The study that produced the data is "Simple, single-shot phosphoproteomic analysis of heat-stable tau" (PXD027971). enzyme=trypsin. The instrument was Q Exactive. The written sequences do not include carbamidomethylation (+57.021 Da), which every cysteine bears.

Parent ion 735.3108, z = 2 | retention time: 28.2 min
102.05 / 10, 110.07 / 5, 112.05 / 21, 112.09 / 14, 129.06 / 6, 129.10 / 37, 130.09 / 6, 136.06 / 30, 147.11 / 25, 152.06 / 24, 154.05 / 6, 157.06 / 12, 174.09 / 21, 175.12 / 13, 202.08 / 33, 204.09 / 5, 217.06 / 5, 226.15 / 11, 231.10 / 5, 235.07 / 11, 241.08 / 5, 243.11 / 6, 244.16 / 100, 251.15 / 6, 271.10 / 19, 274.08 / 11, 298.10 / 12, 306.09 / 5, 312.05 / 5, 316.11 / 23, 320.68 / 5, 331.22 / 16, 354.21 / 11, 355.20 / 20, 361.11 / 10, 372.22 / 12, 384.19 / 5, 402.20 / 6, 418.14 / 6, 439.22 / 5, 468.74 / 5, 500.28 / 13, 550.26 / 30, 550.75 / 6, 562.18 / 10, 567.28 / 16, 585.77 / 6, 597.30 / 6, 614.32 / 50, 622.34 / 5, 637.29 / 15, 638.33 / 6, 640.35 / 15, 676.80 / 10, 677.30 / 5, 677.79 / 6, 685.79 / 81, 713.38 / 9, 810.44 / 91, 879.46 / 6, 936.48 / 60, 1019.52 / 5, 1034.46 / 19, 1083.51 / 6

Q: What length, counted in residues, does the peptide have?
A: The peptide has 13 residues.

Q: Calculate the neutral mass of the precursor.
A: 1468.607 Da, from (m/z − 1.00728) × 2.

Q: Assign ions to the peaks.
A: 147.11 is y1 | 244.16 is y2 | 372.22 is y3 | 500.28 is y4 | 614.32 is y5 | 713.38 is y6 | 810.44 is y7 | 1034.46 is y9 | 202.08 is b2 | 129.10 is y1-H2O | 130.09 is y1-NH3 | 226.15 is y2-H2O | 354.21 is y3-H2O | 355.20 is y3-NH3 | 597.30 is y5-NH3 | 879.46 is y8-H3PO4 | 936.48 is y9-H3PO4 | 468.74 is y9-H3PO4 2+ | 1083.51 is y10-H3PO4 | 585.77 is y11-H3PO4 2+ | 271.10 is b3-H2O | 418.14 is b4-H2O | 562.18 is b6-H3PO4 | 174.09 is a2 | 217.06 is int(SM[Oxidation]-H2O) | 235.07 is int(SM[Oxidation]) | 243.11 is int(NQ) | 439.22 is int(PVNQ) | 567.28 is int(PVNQQ)

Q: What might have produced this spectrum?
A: NSSM[Oxidation]GS[Phospho]PVNQQPK
Match probability: 0.99

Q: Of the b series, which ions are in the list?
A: b2.

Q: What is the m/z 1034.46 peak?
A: Ion: y9. m/z: 1034.46. Corresponds to the last 9 residues (GSPVNQQPK), charge 1+.

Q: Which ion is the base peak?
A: Ion: y2. m/z: 244.16. Corresponds to the last 2 residues (PK), charge 1+.

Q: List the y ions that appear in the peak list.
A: y1, y2, y3, y4, y5, y6, y7 and y9.